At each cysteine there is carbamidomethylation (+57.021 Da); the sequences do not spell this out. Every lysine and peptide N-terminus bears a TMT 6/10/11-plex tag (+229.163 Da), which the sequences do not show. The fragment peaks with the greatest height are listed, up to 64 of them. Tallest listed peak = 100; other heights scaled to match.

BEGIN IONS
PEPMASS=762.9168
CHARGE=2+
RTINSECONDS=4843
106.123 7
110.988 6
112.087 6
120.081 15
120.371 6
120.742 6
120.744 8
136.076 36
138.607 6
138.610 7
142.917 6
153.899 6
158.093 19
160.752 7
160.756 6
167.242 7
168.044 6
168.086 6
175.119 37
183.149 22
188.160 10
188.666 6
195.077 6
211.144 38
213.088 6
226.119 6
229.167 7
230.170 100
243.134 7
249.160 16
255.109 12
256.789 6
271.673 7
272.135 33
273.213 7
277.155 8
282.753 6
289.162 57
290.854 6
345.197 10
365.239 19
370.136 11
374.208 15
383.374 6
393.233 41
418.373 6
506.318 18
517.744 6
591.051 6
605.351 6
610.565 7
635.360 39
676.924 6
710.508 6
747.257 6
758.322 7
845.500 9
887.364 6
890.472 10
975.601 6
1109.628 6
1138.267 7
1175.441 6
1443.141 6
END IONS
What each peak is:
112.09  imm R-NH3
136.08  imm Y
158.09  y1-NH3
175.12  y1
230.17  tag ion
272.14  y2-NH3
289.16  y2
365.24  a1
374.21  int. PLY
393.23  b1
506.32  b2
635.36  b3
845.50  b5
890.47  y7
Sequence: YLEPLYIDNR [99%]
Elemental formula: C68[13C]4H110N15[15N]O20
Calculated monoisotopic mass: 1523.8187 Da
Backbone bonds with an ion: 6 of 9
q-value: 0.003
Protein match: Pre-mRNA-splicing factor 38 (Prp38, Q7JVL3)
Residues: 119-128
Species: Drosophila melanogaster

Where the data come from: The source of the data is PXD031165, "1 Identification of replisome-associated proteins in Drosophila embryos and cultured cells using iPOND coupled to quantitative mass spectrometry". Source species: Drosophila melanogaster. Conditions of this sample: material: whole embryos; time: 3-5 h after egg laying (post-MZT); extract: iPOND streptavidin pull-down of EdU-labelled nascent chromatin; multiplexed conditions: EdU pulse and thymidine chase replicates. Protease used: trypsin. Fragmentation used: HCD.